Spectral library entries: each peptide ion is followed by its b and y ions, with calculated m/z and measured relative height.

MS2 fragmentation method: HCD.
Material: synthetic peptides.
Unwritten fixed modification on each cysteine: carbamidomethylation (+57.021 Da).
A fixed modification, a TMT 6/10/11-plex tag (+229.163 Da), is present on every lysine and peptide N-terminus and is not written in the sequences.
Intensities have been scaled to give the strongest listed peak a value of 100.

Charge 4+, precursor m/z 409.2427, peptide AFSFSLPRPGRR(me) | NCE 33
189.135:52 y(1), 250.159:6 y(4)²⁺, 251.493:8 y(6)³⁺, 289.187:3 y(7)³⁺, 301.207:58 b(1),
318.198:8 y(8)³⁺, 328.209:3 y(5)²⁺, 367.221:11 y(9)³⁺, 376.736:70 y(6)²⁺, 433.278:22 y(7)²⁺,
448.276:82 b(2), 476.794:100 y(8)²⁺, 482.612:4 b(11)³⁺, 499.310:7 y(4), 535.308:96 b(3),
550.328:25 y(9)²⁺, 593.844:20 y(10)²⁺, 667.378:9 y(11)²⁺, 682.376:23 b(4), 769.408:18 b(5)

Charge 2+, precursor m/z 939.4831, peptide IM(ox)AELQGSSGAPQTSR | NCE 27
175.119:28 y(1), 262.151:9 y(2), 343.254:100 b(1), 363.199:14 y(3), 490.290:21 b(2),
561.327:13 b(3), 588.310:62 y(5), 659.347:12 y(6), 690.369:40 b(4), 716.369:17 y(7),
890.433:15 y(9), 947.454:56 y(10), 988.534:10 b(7), 1075.513:33 y(11), 1162.598:8 b(9),
1188.597:32 y(12), 1219.619:6 b(10), 1290.656:34 b(11), 1317.639:11 y(13), 1388.676:12 y(14),
1535.712:14 y(15)

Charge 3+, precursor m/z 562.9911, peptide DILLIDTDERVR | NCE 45
175.119:4 y(1), 215.648:5 y(3)²⁺, 274.187:2 y(2), 280.169:36 y(4)²⁺, 337.683:13 y(5)²⁺,
345.197:83 b(1), 388.206:15 y(6)²⁺, 430.288:32 y(3), 458.281:100 b(2), 502.262:2 y(8)²⁺,
558.804:4 y(9)²⁺, 571.365:75 b(3), 615.346:6 y(10)²⁺, 671.888:5 y(11)²⁺, 684.449:7 b(4)

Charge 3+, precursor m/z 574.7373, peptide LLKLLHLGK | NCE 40
342.224:11 y(4)²⁺, 343.254:30 b(1), 376.276:20 y(1), 407.302:51 b(3)²⁺, 433.297:100 y(2),
456.338:17 b(2), 463.844:70 b(4)²⁺, 520.386:57 b(5)²⁺, 546.381:80 y(3), 588.915:44 b(6)²⁺,
633.937:8 y(7)²⁺, 645.457:9 b(7)²⁺, 673.968:4 b(8)²⁺, 683.440:65 y(4), 690.479:10 y(8)²⁺,
796.524:23 y(5), 813.596:18 b(3), 909.608:15 y(6), 926.680:17 b(4), 1039.764:12 b(5),
1176.823:4 b(6)

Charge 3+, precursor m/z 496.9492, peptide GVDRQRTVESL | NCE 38
132.102:100 y(1), 219.134:100 y(2), 287.192:14 b(1), 329.198:43 b(4)²⁺, 386.260:21 b(2),
393.227:7 b(5)²⁺, 447.245:7 y(4), 471.278:7 b(6)²⁺, 494.780:93 y(8)²⁺, 501.287:93 b(3),
635.857:14 b(9)²⁺, 832.452:7 y(7)

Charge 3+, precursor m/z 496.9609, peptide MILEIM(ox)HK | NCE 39
257.171:83 y(2)²⁺, 330.689:11 y(3)²⁺, 361.211:30 b(1), 376.276:100 y(1), 387.231:3 y(4)²⁺,
474.295:59 b(2), 513.335:70 y(2), 587.379:50 b(3), 660.370:4 y(3), 716.421:89 b(4),
829.505:17 b(5), 976.541:2 b(6)

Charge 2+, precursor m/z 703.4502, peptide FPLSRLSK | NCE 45
366.750:2 y(4)²⁺, 376.276:35 y(1), 377.239:100 b(1), 410.266:1 y(5)²⁺, 415.758:5 b(5)²⁺,
463.308:36 y(2), 474.291:15 b(2), 515.335:12 y(7)²⁺, 576.392:30 y(3), 587.375:18 b(3),
674.407:14 b(4), 732.493:4 y(4), 819.525:6 y(5), 830.509:13 b(5), 932.609:4 y(6),
943.593:3 b(6), 1029.662:43 y(7)

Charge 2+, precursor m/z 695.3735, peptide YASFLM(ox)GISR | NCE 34
175.119:96 y(1), 262.151:9 y(2), 393.234:100 b(1), 432.257:26 y(4), 464.271:64 b(2),
551.303:38 b(3), 692.376:9 y(6), 698.371:61 b(4), 811.455:83 b(5), 926.476:23 y(8),
958.491:17 b(6), 997.514:40 y(9), 1015.512:39 b(7), 1128.596:11 b(8), 1215.628:15 b(9)

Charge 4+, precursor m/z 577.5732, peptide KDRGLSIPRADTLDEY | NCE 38
182.081:37 y(1), 351.731:6 b(2)²⁺, 372.569:1 b(6)³⁺, 429.782:3 b(3)²⁺, 494.649:3 b(9)³⁺,
518.328:1 b(10)³⁺, 556.670:39 b(11)³⁺, 558.351:2 b(6)²⁺, 590.353:17 b(12)³⁺, 614.893:4 b(7)²⁺,
628.047:10 b(13)³⁺, 666.390:100 b(14)³⁺, 702.455:4 b(2), 709.404:12 b(15)³⁺